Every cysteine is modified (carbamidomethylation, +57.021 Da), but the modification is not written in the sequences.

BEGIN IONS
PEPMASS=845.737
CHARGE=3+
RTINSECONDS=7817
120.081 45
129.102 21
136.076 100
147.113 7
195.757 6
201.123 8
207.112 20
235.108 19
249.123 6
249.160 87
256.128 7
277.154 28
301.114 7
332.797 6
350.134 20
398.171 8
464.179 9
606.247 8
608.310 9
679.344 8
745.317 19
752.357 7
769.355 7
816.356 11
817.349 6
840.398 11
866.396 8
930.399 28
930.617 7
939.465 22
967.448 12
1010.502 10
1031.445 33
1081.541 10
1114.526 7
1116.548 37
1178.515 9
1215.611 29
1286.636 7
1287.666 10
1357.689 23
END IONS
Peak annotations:
120.081  imm F
129.102  y1-H2O
136.076  imm Y
147.113  y1
249.123  int FT
249.160  a2
256.128  y4^2
277.154  b2
608.310  b12^2
679.344  b14^2
745.317  y6
752.357  y7-CH4SO
816.356  y7
866.396  y8-CH4SO
930.399  y8
939.465  b19^2
967.448  y9-CH4SO
1031.445  y9
1116.548  b11
1178.515  y10
1215.611  b12
1357.689  b14
Interpretation: YIAGVFAHADAVAAFTNASM[Oxidation]NSYK [almost certain]
Chemical formula: C114H167N29O35S
Monoisotopic mass: 2534.1900 Da
Explained intensity: 75%
Cleavages seen: 11 of 23
Precursor neutral mass: 2534.189 Da

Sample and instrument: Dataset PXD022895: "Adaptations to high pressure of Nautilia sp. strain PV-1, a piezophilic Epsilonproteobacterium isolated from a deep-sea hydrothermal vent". Sample source (organism): Nautilia sp. PV-1. Recorded for this sample: strain: PV-1; material: cells; genome: NZ_CP026530. enzyme=trypsin. The mass spectrometer used for acquisition was Q Exactive HF.